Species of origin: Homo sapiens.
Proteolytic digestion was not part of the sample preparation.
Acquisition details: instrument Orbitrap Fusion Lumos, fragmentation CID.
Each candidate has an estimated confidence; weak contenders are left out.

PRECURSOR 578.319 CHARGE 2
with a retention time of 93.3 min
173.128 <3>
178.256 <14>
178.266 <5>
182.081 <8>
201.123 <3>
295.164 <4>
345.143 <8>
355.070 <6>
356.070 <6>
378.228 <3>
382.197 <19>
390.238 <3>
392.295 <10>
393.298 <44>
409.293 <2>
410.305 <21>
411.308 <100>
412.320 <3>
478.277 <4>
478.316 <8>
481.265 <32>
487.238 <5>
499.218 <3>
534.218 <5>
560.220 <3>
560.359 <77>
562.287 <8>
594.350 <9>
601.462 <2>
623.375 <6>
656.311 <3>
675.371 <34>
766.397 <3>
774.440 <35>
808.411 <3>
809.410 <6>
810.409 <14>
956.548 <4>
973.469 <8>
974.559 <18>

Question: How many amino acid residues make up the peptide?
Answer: Residue count: 10.

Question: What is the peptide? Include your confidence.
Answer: LYIGDIVSLY (near certain, 99%)

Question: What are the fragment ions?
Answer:
182.081 → y1
295.164 → y2
382.197 → y3
390.238 → b3
481.265 → y4
562.287 → b5
594.350 → y5
675.371 → b6
766.397 → y7
774.440 → b7
956.548 → b9-18
974.559 → b9